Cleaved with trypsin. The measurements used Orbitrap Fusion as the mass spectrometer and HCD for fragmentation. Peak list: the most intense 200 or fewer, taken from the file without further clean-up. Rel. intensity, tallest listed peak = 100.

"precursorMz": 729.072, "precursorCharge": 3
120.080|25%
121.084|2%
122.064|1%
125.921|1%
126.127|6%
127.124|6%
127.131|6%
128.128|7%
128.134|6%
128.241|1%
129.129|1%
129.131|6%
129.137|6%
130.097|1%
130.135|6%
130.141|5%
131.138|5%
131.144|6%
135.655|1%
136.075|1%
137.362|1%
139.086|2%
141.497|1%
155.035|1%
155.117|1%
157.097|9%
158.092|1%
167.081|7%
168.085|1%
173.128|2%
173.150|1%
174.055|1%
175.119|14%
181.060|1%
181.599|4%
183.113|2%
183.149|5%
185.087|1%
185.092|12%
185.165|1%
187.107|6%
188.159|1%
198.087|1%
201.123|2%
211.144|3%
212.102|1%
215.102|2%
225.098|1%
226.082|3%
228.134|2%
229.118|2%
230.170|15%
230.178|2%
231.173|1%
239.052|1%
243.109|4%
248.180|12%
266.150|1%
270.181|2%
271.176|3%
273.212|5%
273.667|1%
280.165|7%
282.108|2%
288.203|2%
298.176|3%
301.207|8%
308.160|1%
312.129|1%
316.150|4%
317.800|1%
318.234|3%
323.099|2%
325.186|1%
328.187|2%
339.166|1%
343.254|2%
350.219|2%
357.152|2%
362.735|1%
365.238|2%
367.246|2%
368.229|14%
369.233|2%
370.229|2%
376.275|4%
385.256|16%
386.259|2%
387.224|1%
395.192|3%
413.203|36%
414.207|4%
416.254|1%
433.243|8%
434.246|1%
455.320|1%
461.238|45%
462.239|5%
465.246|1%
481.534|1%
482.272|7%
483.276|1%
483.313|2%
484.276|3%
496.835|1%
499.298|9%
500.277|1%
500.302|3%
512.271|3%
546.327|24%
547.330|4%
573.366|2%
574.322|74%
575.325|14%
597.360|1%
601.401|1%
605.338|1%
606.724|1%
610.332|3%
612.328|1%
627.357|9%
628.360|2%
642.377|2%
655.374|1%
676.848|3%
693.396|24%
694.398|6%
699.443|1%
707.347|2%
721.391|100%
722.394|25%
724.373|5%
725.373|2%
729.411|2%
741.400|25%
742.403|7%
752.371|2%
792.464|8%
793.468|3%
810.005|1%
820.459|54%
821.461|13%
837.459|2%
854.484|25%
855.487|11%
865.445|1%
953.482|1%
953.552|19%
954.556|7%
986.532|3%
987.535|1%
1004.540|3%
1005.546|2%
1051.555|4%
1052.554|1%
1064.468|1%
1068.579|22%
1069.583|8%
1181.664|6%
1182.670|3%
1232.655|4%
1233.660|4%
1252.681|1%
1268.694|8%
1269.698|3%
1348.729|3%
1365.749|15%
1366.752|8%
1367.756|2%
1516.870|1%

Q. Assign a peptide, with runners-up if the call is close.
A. [TMT6plex]-AC[Carbamidomethyl]LFVPSIDVLNQNPLR
Confidence in the match: confident, 99%

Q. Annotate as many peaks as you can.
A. y1 175.119, y2 288.203, y3 385.256, y4 499.298, y5 627.357, y6 741.400, y7 854.484, y8 953.552, y9 1068.579, y10 1181.664, y11 1268.694, y12 1365.749, b1 301.207, b2 461.238, b3 574.322, b4 721.391, b5 820.459, b7 1004.540, b9 1232.655, y1-NH3 158.092, y2-NH3 271.176, y3-H2O 367.246, y3-NH3 368.229, y4-NH3 482.272, y5-NH3 610.332, y6-NH3 724.373, y7-NH3 837.459, y9-NH3 1051.555, y12-NH3 1348.729, b7-H2O 986.532, a1 273.212, a2 433.243, a3 546.327, a4 693.396, a5 792.464, int. PS-CO 157.097, int. PS-H2O 167.081, int. SI-CO 173.128, int. SI-H2O 183.113, int. PL-CO 183.149, int. PS 185.092, int. DV-CO 187.107, int. SI 201.123, int. PL 211.144, int. NP 212.102, int. DV 215.102, int. LN 228.134, int. ID 229.118, int. NQ 243.109, int. PSI-H2O 280.165, int. PSI 298.176, int. SID 316.150, int. NPL 325.186, int. IDV 328.187, int. NQN 357.152, int. PSID 413.203, int. PSIDV 512.271, imm. F 120.080, intact tag 230.170, reporter 126.127, reporter 127.124, reporter 127.131, reporter 128.128, reporter 128.134, reporter 129.129, reporter 129.131, reporter 129.137, reporter 130.135, reporter 130.141, reporter 131.138, reporter 131.144, imm. F M+1 121.084, int. PS-H2O M+1 168.085, intact tag M+1 231.173, y3-NH3 M+1 369.233, y3 M+1 386.259, int. PSID M+1 414.207, a2 M+1 434.246, b2 M+1 462.239, y4-NH3 M+1 483.276, y4 M+1 500.302, a3 M+1 547.330, b3 M+1 575.325, y5 M+1 628.360, a4 M+1 694.398, b4 M+1 722.394, y6-NH3 M+1 725.373, y6 M+1 742.403, a5 M+1 793.468, b5 M+1 821.461, y7 M+1 855.487, y8 M+1 954.556, b7-H2O M+1 987.535, b7 M+1 1005.546, y9-NH3 M+1 1052.554, y9 M+1 1069.583, y10 M+1 1182.670, b9 M+1 1233.660, y11 M+1 1269.698, y12 M+1 1366.752, y12 M+2 1367.756

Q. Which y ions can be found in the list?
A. y1, y2, y3, y4, y5, y6, y7, y8, y9, y10, y11 and y12.

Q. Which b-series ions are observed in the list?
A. b1, b2, b3, b4, b5, b7 and b9.

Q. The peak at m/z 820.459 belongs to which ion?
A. At m/z 820.459: b5, corresponding to the first 5 residues (ACLFV), charge 1+.

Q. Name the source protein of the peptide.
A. Exostosin glycosyltransferase 2 (Ext2, A0A0G2KAH7), residues 223 to 239.